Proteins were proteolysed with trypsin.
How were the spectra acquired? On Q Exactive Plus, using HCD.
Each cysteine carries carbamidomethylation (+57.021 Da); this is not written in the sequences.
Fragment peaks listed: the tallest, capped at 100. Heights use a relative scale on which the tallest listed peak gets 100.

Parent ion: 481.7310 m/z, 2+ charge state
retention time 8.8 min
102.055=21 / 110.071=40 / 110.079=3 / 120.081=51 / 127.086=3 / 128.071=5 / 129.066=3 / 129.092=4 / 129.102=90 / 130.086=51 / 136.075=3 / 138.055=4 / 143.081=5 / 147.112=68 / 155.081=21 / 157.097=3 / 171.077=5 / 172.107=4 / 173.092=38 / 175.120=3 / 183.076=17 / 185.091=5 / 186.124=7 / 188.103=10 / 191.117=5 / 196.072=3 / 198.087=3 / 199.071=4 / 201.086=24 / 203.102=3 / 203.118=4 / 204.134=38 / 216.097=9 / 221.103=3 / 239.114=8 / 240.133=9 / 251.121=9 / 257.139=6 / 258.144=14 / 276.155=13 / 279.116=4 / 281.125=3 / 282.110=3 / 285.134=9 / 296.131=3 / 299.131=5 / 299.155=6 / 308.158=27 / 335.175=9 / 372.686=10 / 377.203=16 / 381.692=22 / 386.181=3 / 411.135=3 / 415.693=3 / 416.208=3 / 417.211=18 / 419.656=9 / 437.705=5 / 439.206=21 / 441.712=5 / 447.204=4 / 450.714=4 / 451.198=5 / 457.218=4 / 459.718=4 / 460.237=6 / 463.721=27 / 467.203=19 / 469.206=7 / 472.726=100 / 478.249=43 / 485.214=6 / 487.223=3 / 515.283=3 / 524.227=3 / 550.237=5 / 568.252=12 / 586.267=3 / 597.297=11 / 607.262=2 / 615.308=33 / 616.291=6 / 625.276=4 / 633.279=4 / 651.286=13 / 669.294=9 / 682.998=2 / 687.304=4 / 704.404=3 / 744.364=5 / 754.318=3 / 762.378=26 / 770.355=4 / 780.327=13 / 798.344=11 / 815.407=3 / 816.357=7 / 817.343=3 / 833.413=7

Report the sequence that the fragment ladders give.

Converting the precursor at m/z 481.7310 (2+) to neutral mass gives 961.447 Da.

Here is the y series, read from the C-terminus and starting from water plus a proton (19.018):
y1 147.112: +128.094 = K
y2 276.155: +129.043 = E
y3 377.203: +101.048 = T
y4 478.249: +101.046 = T
y5 615.308: +137.059 = H
y6 762.378: +147.070 = F
y7 833.413: +71.035 = A
Remainder from the last y ion to MH+: 129.04 = E

b-ion series, N-terminus onward, starting at 1.007 (a proton):
b2 201.086: +200.079 = a gap, perhaps A + E
b4 485.214: +284.128 = a gap, perhaps F + H
b5 586.267: +101.053 = T
b6 687.304: +101.037 = T
b7 816.357: +129.053 = E
Last b ion to whole peptide (MH+, less water): 128.09 = K

With a calculated mass of 961.451 Da, EAFHTTEK is the matched peptide.

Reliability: 99%
Peaks accounted for: 102.055 is a1, 110.071 is H immonium, 120.081 is F immonium, 129.102 is y1-18, 130.086 is y1-17, 147.112 is y1, 173.092 is a2, 183.076 is b2-18, 185.091 is int(TT-18), 201.086 is b2, 203.102 is int(TT), 221.103 is int(HT-18), 239.114 is int(HT), 257.139 is int(FH-28), 258.144 is y2-18, 276.155 is y2, 285.134 is int(FH), 299.155 is y5-18^2, 308.158 is y5^2, 372.686 is y6-18^2, 377.203 is y3, 381.692 is y6^2, 386.181 is int(FHT), 417.211 is y7^2, 457.218 is a4, 460.237 is y4-18, 467.203 is b4-18, 469.206 is int(HTTE), 472.726 is prec-18^2, 478.249 is y4, 485.214 is b4, 568.252 is b5-18, 586.267 is b5, 597.297 is y5-18, 615.308 is y5, 669.294 is b6-18, 687.304 is b6, 744.364 is y6-18, 762.378 is y6, 798.344 is b7-18, 815.407 is y7-18, 816.357 is b7, 833.413 is y7